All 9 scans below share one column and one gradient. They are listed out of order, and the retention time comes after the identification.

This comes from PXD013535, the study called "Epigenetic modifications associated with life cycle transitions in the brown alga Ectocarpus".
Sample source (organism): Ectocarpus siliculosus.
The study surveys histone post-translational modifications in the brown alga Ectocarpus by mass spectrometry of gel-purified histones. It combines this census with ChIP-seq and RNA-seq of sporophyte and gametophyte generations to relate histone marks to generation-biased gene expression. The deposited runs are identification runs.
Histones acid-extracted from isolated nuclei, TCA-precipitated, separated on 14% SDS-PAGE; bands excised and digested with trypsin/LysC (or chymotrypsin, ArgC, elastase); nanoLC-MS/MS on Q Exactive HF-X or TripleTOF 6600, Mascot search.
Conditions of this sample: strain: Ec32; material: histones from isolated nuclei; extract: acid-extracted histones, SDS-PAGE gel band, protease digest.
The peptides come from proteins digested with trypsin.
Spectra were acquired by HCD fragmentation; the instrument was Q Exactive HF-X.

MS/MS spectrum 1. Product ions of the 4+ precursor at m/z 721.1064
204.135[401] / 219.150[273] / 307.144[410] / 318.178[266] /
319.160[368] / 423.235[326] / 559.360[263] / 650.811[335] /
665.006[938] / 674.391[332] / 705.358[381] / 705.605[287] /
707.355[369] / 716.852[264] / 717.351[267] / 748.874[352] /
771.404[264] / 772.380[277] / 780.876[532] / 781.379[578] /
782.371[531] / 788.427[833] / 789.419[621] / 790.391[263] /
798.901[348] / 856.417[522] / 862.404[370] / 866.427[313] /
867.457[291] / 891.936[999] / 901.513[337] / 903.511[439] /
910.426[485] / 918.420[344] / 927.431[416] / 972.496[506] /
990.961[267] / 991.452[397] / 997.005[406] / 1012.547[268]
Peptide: TALHTEEQKFDLM[Oxidation]YEQLNDLKNGK (confidence 99%)
Ion assignments: y2 at 204.135; y3 at 318.178; y5 at 559.360; y6 at 674.391; y7 at 788.427; y8 at 901.513; b4 at 423.235; b7 at 782.371; b8 at 910.426; b11 2+ at 650.811; b12 2+ at 707.355; b13 2+ at 780.876; b14 2+ at 862.404; b16 2+ at 990.961; y7-NH3 at 771.404; y9-NH3 at 1012.547; b15-NH3 2+ at 918.420; precursor-NH3 4+ at 716.852; b13 2+ 13C at 781.379
Eluted at 53.5 min

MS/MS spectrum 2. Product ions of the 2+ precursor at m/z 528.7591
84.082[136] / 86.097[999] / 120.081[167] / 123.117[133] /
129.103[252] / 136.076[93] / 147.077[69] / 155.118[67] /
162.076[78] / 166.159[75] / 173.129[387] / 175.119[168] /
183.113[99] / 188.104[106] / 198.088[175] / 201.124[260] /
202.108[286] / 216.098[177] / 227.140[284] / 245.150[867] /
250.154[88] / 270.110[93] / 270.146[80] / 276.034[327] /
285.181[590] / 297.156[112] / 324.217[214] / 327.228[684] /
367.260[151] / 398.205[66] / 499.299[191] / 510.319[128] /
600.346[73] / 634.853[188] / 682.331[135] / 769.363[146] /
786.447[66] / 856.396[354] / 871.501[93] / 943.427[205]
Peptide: LSSSGTYWR (confidence 99%)
Ion assignments: y1 at 175.119; y5 at 682.331; y6 at 769.363; y7 at 856.396; y8 at 943.427; b2 at 201.124; b2-H2O at 183.113; b3-H2O at 270.146; a2 at 173.129; imm L/I at 86.097; imm Y at 136.076
Eluted at 38.5 min

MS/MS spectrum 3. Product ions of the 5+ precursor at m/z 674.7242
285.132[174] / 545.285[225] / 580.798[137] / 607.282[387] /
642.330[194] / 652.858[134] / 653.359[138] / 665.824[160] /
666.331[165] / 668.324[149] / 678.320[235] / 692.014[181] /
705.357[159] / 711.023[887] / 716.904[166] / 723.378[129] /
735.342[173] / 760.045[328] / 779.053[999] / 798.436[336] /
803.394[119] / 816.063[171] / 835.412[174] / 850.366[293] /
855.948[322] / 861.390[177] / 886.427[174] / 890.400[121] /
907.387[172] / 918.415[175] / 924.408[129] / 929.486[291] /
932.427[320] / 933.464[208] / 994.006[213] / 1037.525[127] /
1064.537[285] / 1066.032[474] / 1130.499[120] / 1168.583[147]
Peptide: KSGYNGAGDGQGFGSEFDYKNRTPLGTVYQR (confidence 99%)
Ion assignments: y6 at 723.378; y11 2+ at 652.858; y12 2+ at 716.904; y13 2+ at 798.436; y14 2+ at 855.948; y15 2+ at 929.486; y16 2+ at 994.006; y17 2+ at 1037.525; y17 3+ at 692.014; y18 2+ at 1066.032; y18 3+ at 711.023; y19 3+ at 760.045; y20 3+ at 779.053; b6 at 607.282; b7 at 678.320; b8 at 735.342; b9 at 850.366; b10 at 907.387; y11 2+ 13C at 653.359
Eluted at 52.9 min

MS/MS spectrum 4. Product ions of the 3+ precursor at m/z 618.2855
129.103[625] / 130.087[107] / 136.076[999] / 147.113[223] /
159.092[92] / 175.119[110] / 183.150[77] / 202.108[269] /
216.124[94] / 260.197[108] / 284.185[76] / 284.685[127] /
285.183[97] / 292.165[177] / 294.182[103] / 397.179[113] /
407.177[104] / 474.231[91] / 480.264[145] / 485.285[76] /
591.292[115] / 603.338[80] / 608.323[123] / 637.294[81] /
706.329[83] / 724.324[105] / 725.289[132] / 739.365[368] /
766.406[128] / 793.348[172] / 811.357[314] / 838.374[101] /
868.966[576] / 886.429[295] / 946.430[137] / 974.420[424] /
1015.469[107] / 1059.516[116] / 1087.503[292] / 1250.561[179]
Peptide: GKYM[Oxidation]DNLEFMQWFK (confidence 99%)
Ion assignments: y1 at 147.113; y2 at 294.182; y3 at 480.264; y4 at 608.323; y5 at 739.365; y6 at 886.429; y7 at 1015.469; b6 at 725.289; b7 at 838.374; y1-H2O at 129.103; y1-NH3 at 130.087; y4-NH3 at 591.292; internal-FMQ at 407.177; imm Y at 136.076; imm W at 159.092
Eluted at 76.9 min

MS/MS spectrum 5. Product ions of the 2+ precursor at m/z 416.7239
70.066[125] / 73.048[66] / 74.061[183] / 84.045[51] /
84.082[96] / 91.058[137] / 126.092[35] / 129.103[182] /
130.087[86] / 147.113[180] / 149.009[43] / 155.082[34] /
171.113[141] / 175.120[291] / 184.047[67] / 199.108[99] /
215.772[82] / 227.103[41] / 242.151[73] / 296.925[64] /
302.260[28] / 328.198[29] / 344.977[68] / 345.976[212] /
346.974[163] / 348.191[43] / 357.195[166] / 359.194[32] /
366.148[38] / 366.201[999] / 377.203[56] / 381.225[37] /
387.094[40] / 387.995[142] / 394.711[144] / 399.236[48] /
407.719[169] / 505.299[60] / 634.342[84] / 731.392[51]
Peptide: TPEKTEK (confidence 99%)
Ion assignments: y1 at 147.113; y3 at 377.203; y4 at 505.299; y5 at 634.342; y6 at 731.392; y6 2+ at 366.201; b2 at 199.108; y1-H2O at 129.103; y1-NH3 at 130.087; y3-H2O at 359.194; y6-H2O 2+ at 357.195; a1 at 74.061; a2 at 171.113; precursor-H2O 2+ at 407.719; internal-PE at 227.103; imm P at 70.066; imm E-H2O at 84.045; imm K-NH3 at 84.082
Eluted at 15.6 min

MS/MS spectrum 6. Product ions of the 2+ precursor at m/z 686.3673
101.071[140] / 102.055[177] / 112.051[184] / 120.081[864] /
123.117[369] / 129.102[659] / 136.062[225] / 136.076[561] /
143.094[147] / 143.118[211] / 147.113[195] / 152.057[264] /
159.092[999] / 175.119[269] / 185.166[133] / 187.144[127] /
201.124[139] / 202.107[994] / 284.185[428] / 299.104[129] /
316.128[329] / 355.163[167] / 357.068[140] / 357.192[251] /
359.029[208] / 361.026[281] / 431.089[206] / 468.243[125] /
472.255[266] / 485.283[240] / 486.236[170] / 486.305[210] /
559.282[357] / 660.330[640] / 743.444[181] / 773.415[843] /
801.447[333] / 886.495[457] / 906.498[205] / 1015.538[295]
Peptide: GLWEILTSPAER (confidence 99%)
Ion assignments: y1 at 175.119; y4 at 472.255; y5 at 559.282; y6 at 660.330; y7 at 773.415; y8 at 886.495; y9 at 1015.538; b3 at 357.192; b4 at 486.236; a2 at 143.118; imm E at 102.055; imm W at 159.092
Eluted at 83.2 min

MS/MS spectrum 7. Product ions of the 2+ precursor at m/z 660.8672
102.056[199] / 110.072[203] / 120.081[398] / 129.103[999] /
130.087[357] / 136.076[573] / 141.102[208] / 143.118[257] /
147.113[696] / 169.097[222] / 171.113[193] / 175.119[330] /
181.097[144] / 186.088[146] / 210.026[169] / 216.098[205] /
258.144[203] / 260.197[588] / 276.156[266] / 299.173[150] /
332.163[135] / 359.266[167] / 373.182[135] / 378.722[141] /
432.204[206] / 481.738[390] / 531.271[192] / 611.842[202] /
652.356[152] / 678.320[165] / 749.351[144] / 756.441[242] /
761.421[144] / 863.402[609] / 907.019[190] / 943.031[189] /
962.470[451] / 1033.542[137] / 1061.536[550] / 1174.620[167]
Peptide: RTDSAFANVVLK (confidence 99%)
Ion assignments: y1 at 147.113; y2 at 260.197; y3 at 359.266; b3 at 373.182; b6 at 678.320; b7 at 749.351; b8 at 863.402; b8 2+ at 432.204; b9 at 962.470; b9 2+ at 481.738; b10 at 1061.536; b10 2+ at 531.271; b11 at 1174.620; y1-H2O at 129.103; y1-NH3 at 130.087; a10 at 1033.542; precursor-NH3 2+ at 652.356; internal-AN at 186.088; imm F at 120.081
Eluted at 46.8 min

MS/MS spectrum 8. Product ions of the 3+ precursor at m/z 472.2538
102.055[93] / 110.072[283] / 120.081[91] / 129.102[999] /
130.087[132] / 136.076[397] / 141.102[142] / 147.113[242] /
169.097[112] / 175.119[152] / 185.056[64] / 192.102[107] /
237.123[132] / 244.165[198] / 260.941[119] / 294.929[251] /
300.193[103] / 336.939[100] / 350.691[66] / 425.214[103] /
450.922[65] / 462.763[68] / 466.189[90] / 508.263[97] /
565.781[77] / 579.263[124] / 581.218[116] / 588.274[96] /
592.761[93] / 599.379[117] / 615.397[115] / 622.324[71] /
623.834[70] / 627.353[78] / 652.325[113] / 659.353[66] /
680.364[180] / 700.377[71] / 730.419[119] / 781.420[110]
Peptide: PAGQAM[Oxidation]LDALQRK (confidence 99%)
Ion assignments: y1 at 147.113; y5 at 615.397; y6 at 730.419; y11 2+ at 623.834; y12 2+ at 659.353; b2 at 169.097; b5 at 425.214; y1-H2O at 129.102; y1-NH3 at 130.087; y12-CH4SO 2+ at 627.353; a2 at 141.102; precursor-CH4SO 3+ at 450.922
Eluted at 32.6 min

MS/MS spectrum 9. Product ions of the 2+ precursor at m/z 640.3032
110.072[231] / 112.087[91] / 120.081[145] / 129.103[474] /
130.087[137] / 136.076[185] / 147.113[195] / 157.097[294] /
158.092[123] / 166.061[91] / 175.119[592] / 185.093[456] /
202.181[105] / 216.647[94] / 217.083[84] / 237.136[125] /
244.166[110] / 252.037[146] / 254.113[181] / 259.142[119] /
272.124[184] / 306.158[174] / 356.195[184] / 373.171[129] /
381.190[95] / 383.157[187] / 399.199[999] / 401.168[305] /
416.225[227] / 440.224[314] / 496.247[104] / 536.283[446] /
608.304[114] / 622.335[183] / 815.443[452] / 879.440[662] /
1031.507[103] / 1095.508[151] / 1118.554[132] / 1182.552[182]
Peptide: PSSEPM[Oxidation]VPYTR (confidence 99%)
Ion assignments: y1 at 175.119; y4 at 536.283; y7 at 879.440; y7 2+ at 440.224; y9 at 1095.508; y10 at 1182.552; b2 at 185.093; b3 at 272.124; b4 at 401.168; y1-NH3 at 158.092; y2-NH3 at 259.142; y7-CH4SO at 815.443; y10-CH4SO at 1118.554; b3-H2O at 254.113; b4-H2O at 383.157; a2 at 157.097; a4 at 373.171; precursor-CH4SO 2+ at 608.304; internal-SE at 217.083; imm R-NH3 at 112.087; imm Y at 136.076
Eluted at 38.2 min